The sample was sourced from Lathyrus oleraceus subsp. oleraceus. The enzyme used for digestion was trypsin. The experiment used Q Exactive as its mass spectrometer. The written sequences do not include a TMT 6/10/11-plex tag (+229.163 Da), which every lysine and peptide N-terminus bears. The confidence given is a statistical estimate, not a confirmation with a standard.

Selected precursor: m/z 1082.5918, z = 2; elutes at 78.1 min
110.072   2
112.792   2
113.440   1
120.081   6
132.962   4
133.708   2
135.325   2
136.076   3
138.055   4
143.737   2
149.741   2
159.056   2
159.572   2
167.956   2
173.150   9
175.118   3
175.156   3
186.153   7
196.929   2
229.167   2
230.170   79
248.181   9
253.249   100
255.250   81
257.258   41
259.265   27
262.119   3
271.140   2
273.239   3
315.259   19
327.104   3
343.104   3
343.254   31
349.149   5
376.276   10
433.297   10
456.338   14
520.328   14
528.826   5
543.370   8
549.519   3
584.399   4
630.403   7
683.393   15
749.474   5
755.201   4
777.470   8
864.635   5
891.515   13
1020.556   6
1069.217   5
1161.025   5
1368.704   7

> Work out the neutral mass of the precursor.
2163.169 Da, which is the difference m/z − 1.00728 multiplied by 2.

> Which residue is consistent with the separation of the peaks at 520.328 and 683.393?
The step is 163.065; tyrosine (Y) has residue mass 163.063 and matches it.

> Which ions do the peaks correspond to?
376.276 -> y(1), 433.297 -> y(2), 520.328 -> y(3), 683.393 -> y(4), 343.254 -> b(1), 456.338 -> b(2), 543.370 -> b(3), 630.403 -> b(4), 777.470 -> b(5), 891.515 -> b(6), 1020.556 -> b(7), 1368.704 -> b(10), 315.259 -> a(1), 749.474 -> a(5), 349.149 -> internal SFN, 120.081 -> immonium F, 136.076 -> immonium Y, 230.170 -> intact tag

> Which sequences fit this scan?
LLSSFNESFNLYSGK
Probability correct: 0.99

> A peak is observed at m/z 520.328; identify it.
m/z 520.328 is labelled y(3), which refers to the last 3 residues (SGK), charge 1+.

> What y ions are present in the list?
y1, y2, y3 and y4.

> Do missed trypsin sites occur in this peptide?
Zero missed sites.

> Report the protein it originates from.
phenylalanine ammonia-lyase (KIW84_062289, A0A9D4W4V8, Pisum sativum), residues 292 to 306.